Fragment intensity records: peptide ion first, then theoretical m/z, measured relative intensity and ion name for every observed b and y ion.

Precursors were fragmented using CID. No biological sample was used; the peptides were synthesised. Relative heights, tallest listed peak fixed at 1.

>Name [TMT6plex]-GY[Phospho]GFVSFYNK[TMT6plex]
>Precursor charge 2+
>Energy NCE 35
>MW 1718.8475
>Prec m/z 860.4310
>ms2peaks
    887.482/1.00 y5+
    833.380/0.84 b5+
    653.382/0.51 y3+
    800.450/0.46 y4+
    1344.586/0.43 b9+
    986.551/0.34 y6+
    376.276/0.32 y1+
    734.311/0.31 b4+
    1230.543/0.30 b8+
    1190.641/0.27 y8+
    490.319/0.26 y2+
    1133.619/0.13 y7+
    530.221/0.11 b2+
    587.243/0.08 b3+
    1067.480/0.07 b7+
    920.412/0.06 b6+
    1433.670/0.06 y9+
    287.192/0.05 b1+
    717.339/0.02 y9++

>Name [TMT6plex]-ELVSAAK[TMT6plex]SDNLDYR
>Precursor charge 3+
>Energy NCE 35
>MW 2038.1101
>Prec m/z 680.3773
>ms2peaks
    851.475/1.00 b12++
    338.182/0.28 y2+
    579.368/0.04 b7++
    359.213/0.02 b1+
    472.297/0.02 b2+
    571.365/0.02 b3+
    622.884/0.02 b8++
    658.397/0.02 b4+
    737.419/0.02 b10++
    784.418/0.02 y12++
    793.961/0.02 b11++
    840.960/0.02 y13++

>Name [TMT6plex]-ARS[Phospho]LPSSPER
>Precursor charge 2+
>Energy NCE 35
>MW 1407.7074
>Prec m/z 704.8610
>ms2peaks
    672.331/1.00 y6+
    785.415/0.48 y7+
    401.214/0.44 y3+
    457.308/0.31 b2+
    1234.603/0.30 b9+
    488.246/0.20 y4+
    617.805/0.17 b9++
    952.414/0.14 y8+
    301.207/0.06 b1+
    737.391/0.06 b4+
    1108.515/0.05 y9+
    575.278/0.04 y5+
    624.307/0.04 b3+
    1008.508/0.04 b7+
    304.162/0.03 y2+
    554.761/0.03 y9++
    921.476/0.03 b6+
    476.710/0.02 y8++
    504.757/0.02 b7++
    553.284/0.01 b8++
    834.444/0.01 b5+
    1105.560/0.01 b8+

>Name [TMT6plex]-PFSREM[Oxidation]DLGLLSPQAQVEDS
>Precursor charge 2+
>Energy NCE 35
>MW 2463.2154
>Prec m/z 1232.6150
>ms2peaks
    1180.094/1.00 b19++
    1504.803/0.43 b11+
    1108.529/0.39 b7+
    873.395/0.36 y8+
    1591.835/0.36 b12+
    1008.525/0.25 b16++
    1356.701/0.25 y13+
    960.427/0.21 y9+
    1122.580/0.18 b18++
    1058.059/0.14 b17++
    1391.719/0.11 b10+
    908.977/0.07 b14++
    944.495/0.07 b15++
    1073.511/0.07 y10+
    1186.595/0.07 y11+
    1221.614/0.07 b8+
    846.467/0.04 b5+
    1278.635/0.04 b9+
    1816.947/0.04 b14+
    1887.984/0.04 b15+

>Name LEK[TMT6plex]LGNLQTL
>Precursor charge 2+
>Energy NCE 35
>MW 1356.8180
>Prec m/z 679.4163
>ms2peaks
    613.869/1.00 b9++
    622.874/0.64 y9++
    563.345/0.48 b8++
    997.624/0.31 b7+
    600.392/0.30 b3+
    558.353/0.17 y8++
    713.476/0.15 b4+
    884.540/0.14 b6+
    758.441/0.11 y7+
    499.316/0.10 b7++
    1125.683/0.09 b8+
    645.357/0.07 y6+
    770.497/0.07 b5+
    361.208/0.05 y3+
    442.774/0.05 b6++
    588.335/0.04 y5+
    233.150/0.03 y2+
    474.292/0.03 y4+
    1115.699/0.02 y8+
    243.134/0.01 b2+
    385.752/0.01 b5++

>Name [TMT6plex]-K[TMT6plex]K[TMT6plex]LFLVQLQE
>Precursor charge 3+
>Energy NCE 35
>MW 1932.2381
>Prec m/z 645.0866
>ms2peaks
    773.028/1.00 b7++
    829.570/0.75 b8++
    708.999/0.44 b6++
    602.923/0.12 b4++
    659.465/0.10 b5++
    472.847/0.09 b2++
    893.600/0.07 b9++
    276.119/0.03 y2+
    389.203/0.03 y3+
    517.262/0.03 y4+
    529.389/0.03 b3++

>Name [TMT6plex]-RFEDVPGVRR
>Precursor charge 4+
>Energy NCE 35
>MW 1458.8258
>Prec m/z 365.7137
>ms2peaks
    389.208/1.00 b4++
    342.219/0.56 y6++
    292.685/0.37 y5++
    438.742/0.37 b5++
    515.780/0.29 b7++
    175.119/0.17 y1+
    430.288/0.15 y3+
    331.220/0.14 y2+
    429.245/0.13 b9+++
    399.733/0.10 y7++
    193.639/0.06 b1++
    487.310/0.05 y4+
    464.254/0.04 y8++
    537.788/0.04 y9++
    565.314/0.04 b8++
    244.159/0.03 y4++
    358.861/0.03 y9+++
    215.648/0.02 y3++
    267.173/0.02 b2++
    309.838/0.02 y8+++
    584.363/0.02 y5+
    386.271/0.01 b1+

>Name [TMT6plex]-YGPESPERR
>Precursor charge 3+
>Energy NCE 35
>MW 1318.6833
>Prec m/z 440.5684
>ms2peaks
    322.677/1.00 y5++
    676.350/0.35 b4+
    166.114/0.14 y2++
    573.293/0.09 b8++
    450.255/0.08 b2+
    279.161/0.06 y4++
    175.119/0.05 y1+
    989.478/0.05 b7+
    331.220/0.03 y2+
    464.236/0.03 y8++
    557.315/0.03 y4+
    763.382/0.03 b5+
    393.234/0.02 b1+
    230.635/0.01 y3++

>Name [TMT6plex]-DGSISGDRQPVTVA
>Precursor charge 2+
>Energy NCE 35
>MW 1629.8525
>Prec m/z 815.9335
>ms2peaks
    770.452/1.00 y7+
    861.415/0.87 b7+
    771.410/0.84 b13++
    721.875/0.46 b12++
    1286.670/0.35 y13+
    345.197/0.33 b1+
    621.817/0.28 b10++
    671.352/0.24 b11++
    1029.532/0.18 y10+
    602.335/0.16 b4+
    573.291/0.13 b9++
    489.251/0.11 b3+
    509.262/0.09 b8++
    689.367/0.09 b5+
    746.388/0.09 b6+
    942.500/0.08 y9+
    1017.516/0.07 b8+
    885.479/0.06 y8+
    1142.616/0.06 y11+
    402.219/0.04 b2+
    486.292/0.04 y5+
    614.351/0.04 y6+
    1145.575/0.04 b9+
    1229.648/0.04 y12+
    643.839/0.02 y13++
    1341.696/0.02 b11+

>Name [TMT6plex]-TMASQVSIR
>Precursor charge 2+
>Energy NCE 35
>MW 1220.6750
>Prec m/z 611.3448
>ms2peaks
    748.386/1.00 b5+
    891.472/0.98 y8+
    847.455/0.80 b6+
    934.487/0.78 b7+
    533.295/0.62 b3+
    760.431/0.58 y7+
    689.394/0.48 y6+
    331.218/0.43 b1+
    462.258/0.42 b2+
    1047.571/0.28 b8+
    620.328/0.22 b4+
    175.119/0.16 y1+
    375.235/0.16 y3+
    474.303/0.12 y4+
    288.203/0.11 y2+
    301.685/0.04 y5++
    345.201/0.01 y6++

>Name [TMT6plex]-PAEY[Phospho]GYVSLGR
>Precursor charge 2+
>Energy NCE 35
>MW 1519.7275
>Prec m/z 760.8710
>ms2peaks
    751.410/1.00 y7+
    1089.486/0.68 b7+
    432.257/0.45 y4+
    990.417/0.42 b6+
    527.303/0.33 b3+
    1346.623/0.28 b10+
    994.439/0.27 y8+
    398.260/0.22 b2+
    531.325/0.16 y5+
    827.354/0.15 b5+
    1194.519/0.14 y10+
    376.208/0.13 y7++
    345.224/0.10 y3+
    1123.482/0.09 y9+
    770.332/0.07 b4+
    1176.518/0.07 b8+
    232.140/0.06 y2+
    694.388/0.06 y6+
    327.223/0.02 b1+
    1289.602/0.02 b9+
    562.245/0.01 y9++
    597.763/0.01 y10++